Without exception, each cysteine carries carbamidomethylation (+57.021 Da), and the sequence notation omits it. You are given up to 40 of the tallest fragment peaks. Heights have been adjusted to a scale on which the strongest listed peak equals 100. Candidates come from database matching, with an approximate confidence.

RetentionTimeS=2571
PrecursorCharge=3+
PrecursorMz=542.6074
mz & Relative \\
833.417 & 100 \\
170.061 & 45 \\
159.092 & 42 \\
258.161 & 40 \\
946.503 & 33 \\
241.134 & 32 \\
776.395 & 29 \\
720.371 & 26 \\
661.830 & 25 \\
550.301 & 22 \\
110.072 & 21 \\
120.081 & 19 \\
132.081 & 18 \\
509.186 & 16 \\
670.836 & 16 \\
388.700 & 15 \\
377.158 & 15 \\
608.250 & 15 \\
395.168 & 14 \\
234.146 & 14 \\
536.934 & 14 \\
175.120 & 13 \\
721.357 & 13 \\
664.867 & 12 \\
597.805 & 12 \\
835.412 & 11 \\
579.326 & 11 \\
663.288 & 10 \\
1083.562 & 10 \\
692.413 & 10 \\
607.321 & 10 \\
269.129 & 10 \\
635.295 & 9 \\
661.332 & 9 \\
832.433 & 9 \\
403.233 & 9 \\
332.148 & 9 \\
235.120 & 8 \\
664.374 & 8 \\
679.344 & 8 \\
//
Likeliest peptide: WVEQHLGPQ(+0.98)FVER (firm, 99%)
PTMs: deamidation on Q9 | Formula: C75H108N20O21 | Calculated mass: 1624.7998 Da | Mass error: +0.4 ppm | Cleavages seen: 11 of 12 | Protein's organism: Homo sapiens | Precursor neutral mass: 1624.800 Da
Assigned peaks:
ion	m/z
y1	175.120
y3	403.233
y4	550.301
y5	679.344
y6	776.395
y6++	388.700
y7	833.417
y8	946.503
y9	1083.562
y11++	670.836
y12++	720.371
b11++	661.830
y5-H2O	661.332
y10-NH3++	597.805
b5-NH3	663.288
b5-NH3++	332.148
a2	258.161
prec-NH3+++	536.934
int(EQH-H2O)	377.158
int(EQH)	395.168
imm H	110.072
imm F	120.081
imm W	159.092

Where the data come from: Sample source (organism): Homo sapiens. The enzyme used for digestion was trypsin. Fragment ions were generated by HCD.